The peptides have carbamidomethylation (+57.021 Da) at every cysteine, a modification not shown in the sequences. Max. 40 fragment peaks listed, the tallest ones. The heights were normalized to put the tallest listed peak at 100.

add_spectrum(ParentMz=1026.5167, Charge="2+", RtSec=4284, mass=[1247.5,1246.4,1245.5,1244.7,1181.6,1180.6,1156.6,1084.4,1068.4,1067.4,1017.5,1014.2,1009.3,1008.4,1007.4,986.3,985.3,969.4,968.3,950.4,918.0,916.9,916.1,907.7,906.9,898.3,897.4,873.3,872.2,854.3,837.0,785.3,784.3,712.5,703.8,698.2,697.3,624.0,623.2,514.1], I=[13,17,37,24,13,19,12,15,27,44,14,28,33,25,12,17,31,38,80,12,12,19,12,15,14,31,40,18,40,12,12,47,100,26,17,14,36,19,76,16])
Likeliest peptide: (pyro)-QMGLTDQDIVALSGGHTLGR
ID confidence: 0.90
Next best: none
Modified residues: cyclisation to pyroglutamate on the N-terminus
Molecular formula: C86H142N26O30S
Calculated mass: 2051.0106 Da
Explained intensity: 66%
Bond coverage: 8 of 19
Neutral mass: 2051.019 Da
Fragment assignments: 697.3 = y7+, 784.3 = y8+, 897.4 = y9+, 1067.4 = y11+, 1180.6 = y12+, 712.5 = y14++, 514.1 = b5+, 872.2 = b8+, 985.3 = b9+, 1084.4 = b10+, 623.2 = y6-NH3+, 950.4 = y10-H2O+, 854.3 = b17++ or b8-H2O+, 968.3 = y10+ or b9-NH3+, 1017.5 = precursor-H2O++, 624.0 = y6-NH3+ 13C, 698.2 = y7+ 13C, 785.3 = y8+ 13C, 873.3 = b8+ 13C, 986.3 = b9+ 13C, 1068.4 = y11+ 13C, 1181.6 = y12+ 13C

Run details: Digestion was done with trypsin. Fragmentation was done with CID. Fragment tolerance: 0.5 m/z.